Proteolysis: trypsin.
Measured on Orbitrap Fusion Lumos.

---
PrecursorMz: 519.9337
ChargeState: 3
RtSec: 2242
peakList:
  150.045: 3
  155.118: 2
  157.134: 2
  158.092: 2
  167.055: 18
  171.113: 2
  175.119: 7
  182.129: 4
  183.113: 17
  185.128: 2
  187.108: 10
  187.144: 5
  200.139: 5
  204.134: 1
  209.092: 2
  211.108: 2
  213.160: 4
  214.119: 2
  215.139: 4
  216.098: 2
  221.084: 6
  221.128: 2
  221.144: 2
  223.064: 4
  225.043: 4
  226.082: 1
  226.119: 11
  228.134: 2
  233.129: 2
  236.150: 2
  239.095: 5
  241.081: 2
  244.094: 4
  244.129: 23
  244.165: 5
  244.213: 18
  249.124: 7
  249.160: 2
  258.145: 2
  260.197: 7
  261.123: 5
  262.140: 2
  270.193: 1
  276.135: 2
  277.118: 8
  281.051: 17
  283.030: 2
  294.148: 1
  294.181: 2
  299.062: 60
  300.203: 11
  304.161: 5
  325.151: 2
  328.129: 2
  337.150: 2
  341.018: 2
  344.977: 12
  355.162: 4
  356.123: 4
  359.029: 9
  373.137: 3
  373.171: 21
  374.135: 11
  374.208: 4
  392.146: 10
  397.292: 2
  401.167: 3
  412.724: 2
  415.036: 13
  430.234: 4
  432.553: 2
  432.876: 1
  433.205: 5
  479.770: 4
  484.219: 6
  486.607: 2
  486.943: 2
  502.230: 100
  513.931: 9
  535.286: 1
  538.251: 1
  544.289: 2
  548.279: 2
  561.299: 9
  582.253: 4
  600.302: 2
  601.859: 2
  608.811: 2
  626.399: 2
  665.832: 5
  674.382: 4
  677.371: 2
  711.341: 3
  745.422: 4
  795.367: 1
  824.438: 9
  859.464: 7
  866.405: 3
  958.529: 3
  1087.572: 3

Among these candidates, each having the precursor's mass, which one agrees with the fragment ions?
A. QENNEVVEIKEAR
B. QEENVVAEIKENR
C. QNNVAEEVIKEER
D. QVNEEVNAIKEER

Candidate D: QVNEEVNAIKEER. The counts of b and y ions that match are 2 for A, 5 for B, 5 for C and 15 for D.

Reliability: 99%
Assignments: 175.119 y1+ | 304.161 y2+ | 433.205 y3+ | 561.299 y4+ | 674.382 y5+ | 745.422 y6+ | 859.464 y7+ | 430.234 y7++ | 958.529 y8+ | 479.770 y8++ | 1087.572 y9+ | 544.289 y9++ | 608.811 y10++ | 665.832 y11++ | 228.134 b2+ | 158.092 y1-NH3+ | 535.286 y9-H2O++ | 600.302 y10-NH3++ | 211.108 b2-NH3+ | 325.151 b3-NH3+ | 582.253 b5-H2O+ | 795.367 b7-H2O+ | 866.405 b8-H2O+ | 200.139 a2+ | 513.931 p-H2O+++